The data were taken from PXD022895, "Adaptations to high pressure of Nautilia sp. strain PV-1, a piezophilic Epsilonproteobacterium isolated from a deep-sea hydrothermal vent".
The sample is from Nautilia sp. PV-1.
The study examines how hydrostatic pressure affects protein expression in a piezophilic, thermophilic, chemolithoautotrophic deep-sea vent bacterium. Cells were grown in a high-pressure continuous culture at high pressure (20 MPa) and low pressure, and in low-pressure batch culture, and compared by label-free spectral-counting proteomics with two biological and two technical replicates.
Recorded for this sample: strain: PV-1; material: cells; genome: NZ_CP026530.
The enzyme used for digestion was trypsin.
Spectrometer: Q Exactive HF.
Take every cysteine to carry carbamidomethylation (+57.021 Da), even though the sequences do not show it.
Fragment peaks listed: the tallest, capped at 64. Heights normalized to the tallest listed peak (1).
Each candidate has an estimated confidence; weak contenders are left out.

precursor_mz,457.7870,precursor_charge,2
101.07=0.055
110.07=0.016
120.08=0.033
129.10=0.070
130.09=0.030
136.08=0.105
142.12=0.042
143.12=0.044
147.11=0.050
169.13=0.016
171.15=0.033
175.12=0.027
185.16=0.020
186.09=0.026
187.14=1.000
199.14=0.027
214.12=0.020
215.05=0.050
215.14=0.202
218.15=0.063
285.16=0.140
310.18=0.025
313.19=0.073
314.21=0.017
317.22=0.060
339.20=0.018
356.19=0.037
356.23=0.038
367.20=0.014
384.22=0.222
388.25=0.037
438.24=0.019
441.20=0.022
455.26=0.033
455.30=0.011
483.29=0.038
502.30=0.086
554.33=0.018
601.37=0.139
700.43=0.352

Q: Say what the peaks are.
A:
147.11 y1+
218.15 y2+
317.22 y3+
388.25 y4+
502.30 y5+
601.37 y6+
700.43 y7+
215.14 b2+
314.21 b3+
129.10 y1-H2O+
130.09 y1-NH3+
187.14 a2+
171.15 VV-CO internal
186.09 NA internal
199.14 VV internal
214.12 VN internal
285.16 VNA internal
313.19 VVN internal
356.19 NAVA internal
384.22 VVNA internal

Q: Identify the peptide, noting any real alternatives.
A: TIVVNAVAK
ID confidence: 0.99

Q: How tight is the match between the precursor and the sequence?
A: Referenced to the computed m/z of 457.7871, the error is -0.2 ppm.